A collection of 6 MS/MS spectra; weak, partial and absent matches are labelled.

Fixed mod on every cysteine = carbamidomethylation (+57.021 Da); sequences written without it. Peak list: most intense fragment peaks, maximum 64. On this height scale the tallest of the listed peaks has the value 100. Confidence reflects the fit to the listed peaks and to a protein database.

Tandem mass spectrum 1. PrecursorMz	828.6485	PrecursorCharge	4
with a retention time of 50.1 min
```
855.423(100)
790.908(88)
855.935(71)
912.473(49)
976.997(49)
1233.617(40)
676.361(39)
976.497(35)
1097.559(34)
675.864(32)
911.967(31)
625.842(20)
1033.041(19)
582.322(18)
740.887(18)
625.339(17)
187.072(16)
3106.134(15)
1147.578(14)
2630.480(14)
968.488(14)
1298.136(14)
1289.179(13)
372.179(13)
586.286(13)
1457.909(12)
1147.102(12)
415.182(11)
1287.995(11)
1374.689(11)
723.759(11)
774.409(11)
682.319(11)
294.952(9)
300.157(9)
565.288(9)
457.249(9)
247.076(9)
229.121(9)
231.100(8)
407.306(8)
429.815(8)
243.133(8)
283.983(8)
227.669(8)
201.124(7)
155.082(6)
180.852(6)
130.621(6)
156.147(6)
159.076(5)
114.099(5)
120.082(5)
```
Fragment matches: {"y15 2+": 855.423, "y14 2+": 790.908, "y16 2+ iso1": 912.473, "y17 2+ iso1": 976.997, "y12 2+ iso1": 676.361, "y17 2+": 976.497, "y19 2+": 1097.559, "y12 2+": 675.864, "y16 2+": 911.967, "y11 2+ iso1": 625.842, "y18 2+": 1033.041, "y11 2+": 625.339, "b2": 187.072, "int(ELE)": 372.179, "y20 2+": 1147.102, "b4": 415.182, "y25-H2O 2+": 1374.689, "b3": 300.157, "int(DM)": 247.076, "int(ID)": 229.121, "int(TE)": 231.100, "int(EI)": 243.133, "int(ID-CO)": 201.124, "int(GP)": 155.082, "a2": 159.076}
Possible identities:
#1 GEIDMATEGDVELELETETSGPERPPEKPR 0.90

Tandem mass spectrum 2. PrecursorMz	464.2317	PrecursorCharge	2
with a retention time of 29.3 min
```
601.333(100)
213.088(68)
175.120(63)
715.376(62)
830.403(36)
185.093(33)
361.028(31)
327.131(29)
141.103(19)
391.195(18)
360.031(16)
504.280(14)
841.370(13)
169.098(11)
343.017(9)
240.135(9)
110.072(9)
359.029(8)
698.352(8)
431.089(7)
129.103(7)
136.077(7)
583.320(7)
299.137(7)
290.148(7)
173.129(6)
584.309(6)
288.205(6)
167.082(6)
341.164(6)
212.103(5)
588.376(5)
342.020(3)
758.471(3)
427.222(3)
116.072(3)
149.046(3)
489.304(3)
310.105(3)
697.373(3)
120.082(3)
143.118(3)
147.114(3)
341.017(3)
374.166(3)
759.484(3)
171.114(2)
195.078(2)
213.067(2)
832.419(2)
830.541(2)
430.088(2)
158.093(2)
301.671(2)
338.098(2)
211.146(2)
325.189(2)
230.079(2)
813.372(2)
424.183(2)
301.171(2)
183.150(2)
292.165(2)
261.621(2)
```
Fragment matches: {"y5": 601.333, "b2": 213.088, "y1": 175.120, "y6": 715.376, "y7": 830.403, "a2": 185.093, "b3": 327.131, "y3": 391.195, "y4": 504.280, "y6-NH3": 698.352, "y5-H2O": 583.320, "a3": 299.137, "y2": 290.148, "y5-NH3": 584.309, "int(NP)": 212.103, "int(PLTD)": 427.222, "b3-NH3": 310.105, "y3-NH3": 374.166, "b2-H2O": 195.078, "y1-NH3": 158.093, "int(PL)": 211.146, "int(NPL)": 325.189, "int(DN)": 230.079, "y7-NH3": 813.372, "b4": 424.183, "y5 2+": 301.171, "int(PL-CO)": 183.150, "y5-H2O 2+": 292.165}
Possible identities:
#1 PDNPLTDR 0.99

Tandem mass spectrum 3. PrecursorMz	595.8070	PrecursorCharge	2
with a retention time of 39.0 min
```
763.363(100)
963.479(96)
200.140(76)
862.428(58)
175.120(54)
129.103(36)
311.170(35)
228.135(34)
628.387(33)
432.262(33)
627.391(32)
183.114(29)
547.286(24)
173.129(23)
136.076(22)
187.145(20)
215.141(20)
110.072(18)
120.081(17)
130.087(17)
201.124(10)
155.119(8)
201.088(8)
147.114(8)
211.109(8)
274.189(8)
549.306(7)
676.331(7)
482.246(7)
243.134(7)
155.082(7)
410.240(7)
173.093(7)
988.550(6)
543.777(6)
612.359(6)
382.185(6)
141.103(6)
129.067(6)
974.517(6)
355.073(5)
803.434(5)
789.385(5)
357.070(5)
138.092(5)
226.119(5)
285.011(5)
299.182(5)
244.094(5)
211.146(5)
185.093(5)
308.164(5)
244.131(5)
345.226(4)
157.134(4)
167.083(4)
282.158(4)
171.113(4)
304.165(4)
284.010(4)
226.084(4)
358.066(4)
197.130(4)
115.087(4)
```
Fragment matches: {"y6": 763.363, "y8": 963.479, "a2": 200.140, "y7": 862.428, "y1": 175.120, "b3-H2O": 311.170, "b2": 228.135, "y3": 432.262, "int(TV-H2O)": 183.114, "y4": 547.286, "int(TV-CO)": 173.129, "int(LT-CO)": 187.145, "int(LT)": 215.141, "int(TV)": 201.124, "b2-NH3": 211.109, "y5": 676.331, "y8 2+": 482.246, "b4-H2O": 410.240, "y6 2+": 382.185, "int(DK)": 244.131, "y2": 304.165, "int(LT-H2O)": 197.130}
Possible identities:
#1 NLTVSEDKER 0.99

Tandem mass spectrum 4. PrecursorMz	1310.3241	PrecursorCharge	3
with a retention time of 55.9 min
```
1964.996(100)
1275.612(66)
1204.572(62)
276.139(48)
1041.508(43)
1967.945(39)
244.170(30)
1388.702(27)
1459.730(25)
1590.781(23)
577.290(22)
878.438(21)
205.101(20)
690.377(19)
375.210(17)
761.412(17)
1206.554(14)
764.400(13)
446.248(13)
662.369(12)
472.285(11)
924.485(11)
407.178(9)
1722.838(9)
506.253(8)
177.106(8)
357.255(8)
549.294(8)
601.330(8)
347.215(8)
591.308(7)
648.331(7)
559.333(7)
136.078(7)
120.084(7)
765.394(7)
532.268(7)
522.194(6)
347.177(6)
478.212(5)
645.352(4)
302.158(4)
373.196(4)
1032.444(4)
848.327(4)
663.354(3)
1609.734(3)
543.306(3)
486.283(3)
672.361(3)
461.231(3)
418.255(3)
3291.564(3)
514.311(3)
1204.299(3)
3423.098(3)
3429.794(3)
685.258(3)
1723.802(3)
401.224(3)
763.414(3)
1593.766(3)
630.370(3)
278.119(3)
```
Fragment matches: {"y17": 1964.996, "y10": 1275.612, "y9": 1204.572, "int(GFA)": 276.139, "y8": 1041.508, "y2": 244.170, "y11": 1388.702, "y12": 1459.730, "y13": 1590.781, "y7": 878.438, "int(FG)": 205.101, "int(GFAV)": 375.210, "y6": 764.400, "y4": 472.285, "int(FG-CO)": 177.106, "y3": 357.255, "y5": 601.330, "immonium Y": 136.078, "immonium F": 120.084, "int(NYED)": 522.194, "int(AVM)": 302.158, "int(AVMA)": 373.196, "int(YN)": 278.119}
Possible identities:
#1 [Acetyl]-MFGTGGGLLEYRASLLAGKGFAVMALAYYNYEDLPK 0.50
#2 MFGTGGGLLEYRASLLAGK[Acetyl]GFAVMALAYYNYEDLPK 0.40

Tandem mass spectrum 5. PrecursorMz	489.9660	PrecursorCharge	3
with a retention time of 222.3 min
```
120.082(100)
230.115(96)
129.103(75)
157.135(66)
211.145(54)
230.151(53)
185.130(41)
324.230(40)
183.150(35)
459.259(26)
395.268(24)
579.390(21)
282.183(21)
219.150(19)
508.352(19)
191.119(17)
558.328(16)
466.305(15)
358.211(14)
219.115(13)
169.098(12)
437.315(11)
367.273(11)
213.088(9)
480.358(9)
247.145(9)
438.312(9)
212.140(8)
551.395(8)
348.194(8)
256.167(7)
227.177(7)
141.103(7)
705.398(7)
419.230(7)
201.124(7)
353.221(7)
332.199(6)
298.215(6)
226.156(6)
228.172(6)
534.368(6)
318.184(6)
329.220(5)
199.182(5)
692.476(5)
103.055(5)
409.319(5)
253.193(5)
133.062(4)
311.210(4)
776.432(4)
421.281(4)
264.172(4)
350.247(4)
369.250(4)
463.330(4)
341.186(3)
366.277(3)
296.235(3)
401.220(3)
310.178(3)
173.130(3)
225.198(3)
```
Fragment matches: {"immonium F": 120.082, "y2": 230.115, "a2": 157.135, "int(PL)": 211.145, "int(TK)": 230.151, "b2": 185.130, "int(PLL)": 324.230, "int(PL-CO)": 183.150, "y4": 459.259, "int(LAPL)": 395.268, "b6": 579.390, "int(LAP)": 282.183, "int(FV-CO)": 219.150, "int(PLLLA)": 508.352, "int(AF-CO)": 191.119, "y5": 558.328, "b5": 466.305, "y3": 358.211, "int(AF)": 219.115, "int(AP)": 169.098, "int(PLLL)": 437.315, "y2-NH3": 213.088, "int(FV)": 247.145, "a5": 438.312, "int(TK-H2O)": 212.140, "a6": 551.395, "int(FVT)": 348.194, "b3": 256.167, "int(LL)": 227.177, "int(AP-CO)": 141.103, "y6": 705.398, "int(AFVT)": 419.230, "int(VT)": 201.124, "b4": 353.221, "int(LAF)": 332.199, "int(LLA)": 298.215, "int(KP)": 226.156, "a3": 228.172, "int(AFV)": 318.184, "int(VTK)": 329.220, "int(LL-CO)": 199.182, "b7": 692.476, "y1": 133.062, "int(VTK-H2O)": 311.210, "y7": 776.432, "y3-NH3": 341.186, "int(VT-CO)": 173.130}
Possible identities:
#1 ALAPLLLAFVTKPN 0.90

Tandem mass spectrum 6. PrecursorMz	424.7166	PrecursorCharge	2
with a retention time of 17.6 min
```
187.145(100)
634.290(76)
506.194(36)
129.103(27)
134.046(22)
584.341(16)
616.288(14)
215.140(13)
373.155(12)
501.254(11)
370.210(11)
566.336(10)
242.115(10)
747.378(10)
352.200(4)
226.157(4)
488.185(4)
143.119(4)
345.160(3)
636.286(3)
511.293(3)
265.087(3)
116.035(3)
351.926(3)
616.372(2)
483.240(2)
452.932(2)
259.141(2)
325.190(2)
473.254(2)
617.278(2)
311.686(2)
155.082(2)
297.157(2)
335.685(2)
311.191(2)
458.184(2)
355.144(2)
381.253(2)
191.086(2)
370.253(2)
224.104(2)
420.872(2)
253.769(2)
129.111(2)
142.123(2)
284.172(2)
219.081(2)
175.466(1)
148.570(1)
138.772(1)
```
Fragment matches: {"a2": 187.145, "y6": 634.290, "y5": 506.194, "y1": 134.046, "b6": 584.341, "b2": 215.140, "int(PGSM)": 373.155, "int(KPGS)": 370.210, "b6-H2O": 566.336, "int(PGS)": 242.115, "y7": 747.378, "int(KP)": 226.157, "y5-H2O": 488.185, "y2": 265.087, "y1-H2O": 116.035, "int(PG)": 155.082, "int(SM-CO)": 191.086, "int(PGS-H2O)": 224.104, "int(SM)": 219.081}
Possible identities:
#1 TLKPGSMD 0.98

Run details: Sample from Homo sapiens. Peptide fragmentation: HCD.